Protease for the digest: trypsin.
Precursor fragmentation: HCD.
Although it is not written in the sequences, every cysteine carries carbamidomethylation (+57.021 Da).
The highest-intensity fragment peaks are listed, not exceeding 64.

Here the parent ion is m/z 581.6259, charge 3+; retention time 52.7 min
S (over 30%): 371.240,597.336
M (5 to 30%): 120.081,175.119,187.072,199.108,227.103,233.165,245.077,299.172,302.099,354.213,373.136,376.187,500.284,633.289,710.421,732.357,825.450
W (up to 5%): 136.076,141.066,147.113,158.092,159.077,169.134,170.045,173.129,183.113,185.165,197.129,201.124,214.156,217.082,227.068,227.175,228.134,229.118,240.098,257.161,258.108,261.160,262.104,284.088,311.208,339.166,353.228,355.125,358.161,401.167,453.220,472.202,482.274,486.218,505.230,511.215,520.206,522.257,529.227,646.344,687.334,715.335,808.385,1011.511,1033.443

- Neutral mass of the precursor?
  The value is 1741.856 Da, the product of (m/z − 1.00728) and 3.

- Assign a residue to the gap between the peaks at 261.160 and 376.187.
  Difference 115.027, in line with aspartate (D) (residue mass 115.027).

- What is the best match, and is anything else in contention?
  1. FLDEQVGEDLPEPVR: 99%

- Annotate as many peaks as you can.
  120.081 = imm. F, 158.092 = y1-NH3+, 159.077 = internal GE-CO, 169.134 = internal PV-CO, 175.119 = y1+, 187.072 = internal GE, 197.129 = internal PV, 199.108 = internal PE-CO, 201.124 = internal LD-CO, 217.082 = internal DE-CO, 227.068 = internal DE-H2O, 227.103 = internal PE, 228.134 = internal QV, 229.118 = internal LD, 233.165 = a2+, 240.098 = internal EQ-H2O, 245.077 = internal DE, 257.161 = y2-NH3+, 258.108 = internal EQ, 261.160 = b2+, 284.088 = internal GED-H2O, 299.172 = y5++, 302.099 = internal GED, 353.228 = y3-H2O+, 354.213 = y3-NH3+, 355.125 = internal DEQ-H2O, 358.161 = internal LDE, 371.240 = y3+, 373.136 = internal DEQ, 376.187 = b3+, 401.167 = internal VGED, 472.202 = internal DEQV, 482.274 = y4-H2O+, 486.218 = internal LDEQ, 500.284 = y4+, 505.230 = b4+, 597.336 = y5+, 633.289 = b5+, 710.421 = y6+, 715.335 = b6-NH3+, 732.357 = b6+, 825.450 = y7+, 1011.511 = y9+, 1033.443 = b9+

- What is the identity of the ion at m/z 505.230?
  At m/z 505.230: b4+, corresponding to the first 4 residues (FLDE), charge 1+.

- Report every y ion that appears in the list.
  y1, y3, y4, y5, y6, y7 and y9.